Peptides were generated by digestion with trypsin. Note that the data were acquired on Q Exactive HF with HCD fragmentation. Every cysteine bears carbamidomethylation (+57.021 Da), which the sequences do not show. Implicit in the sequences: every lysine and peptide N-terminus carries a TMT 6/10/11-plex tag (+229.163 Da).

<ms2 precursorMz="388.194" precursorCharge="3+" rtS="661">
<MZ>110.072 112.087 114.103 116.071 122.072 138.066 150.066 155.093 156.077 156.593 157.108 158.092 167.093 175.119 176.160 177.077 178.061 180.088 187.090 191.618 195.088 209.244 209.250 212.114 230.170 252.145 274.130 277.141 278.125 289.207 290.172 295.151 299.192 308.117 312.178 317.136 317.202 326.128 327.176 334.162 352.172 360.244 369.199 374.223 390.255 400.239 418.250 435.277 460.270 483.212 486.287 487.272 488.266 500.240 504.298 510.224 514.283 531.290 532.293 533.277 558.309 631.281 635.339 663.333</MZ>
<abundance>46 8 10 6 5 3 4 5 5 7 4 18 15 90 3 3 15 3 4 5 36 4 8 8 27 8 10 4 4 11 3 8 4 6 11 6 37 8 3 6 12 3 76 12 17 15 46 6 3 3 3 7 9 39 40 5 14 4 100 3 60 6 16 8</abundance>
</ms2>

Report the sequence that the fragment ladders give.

Precursor: m/z 388.194; charge: 3+; neutral mass: 1161.560 Da.

y series, C-terminal residue first, counted from water plus a proton (19.018):
y1 175.119: +156.101 = R
y2 312.178: +137.059 = H
y3 369.199: +57.021 = G
y4 500.240: +131.041 = M
y5 631.281: +131.041 = M
Spacing between the final y ion and MH+: 531.29 = a gap, not read here

From a start of one proton (1.007), the b ions read from the N-terminal end:
b1 317.202: +316.195 = S with the terminal +229.16
b2 418.250: +101.048 = T
b3 532.293: +114.043 = N
b4 663.333: +131.040 = M

The peptide assignment is STNMMGHR, for which the calculated mass is 1161.559 Da.

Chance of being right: 0.99
Peaks accounted for:
- 532.29: b3
- 175.12: y1
- 369.20: y3
- 110.07: Imm-H
- 418.25: b2
- 504.30: a3
- 500.24: y4
- 317.20: b1
- 195.09: internal GH
- 230.17: whole tag
- 158.09: y1-NH3
- 390.26: a2
- 635.34: a4
- 167.09: internal GH-CO
- 400.24: b2-H2O
- 514.28: b3-H2O
- 352.17: y3-NH3
- 312.18: y2
- 289.21: a1
- 326.13: internal MGH
- 663.33: b4
- 295.15: y2-NH3
- 112.09: Imm-R-NH3
- 156.59: y2 2+
- 631.28: y5
- 157.11: y1-H2O
- 483.21: y4-NH3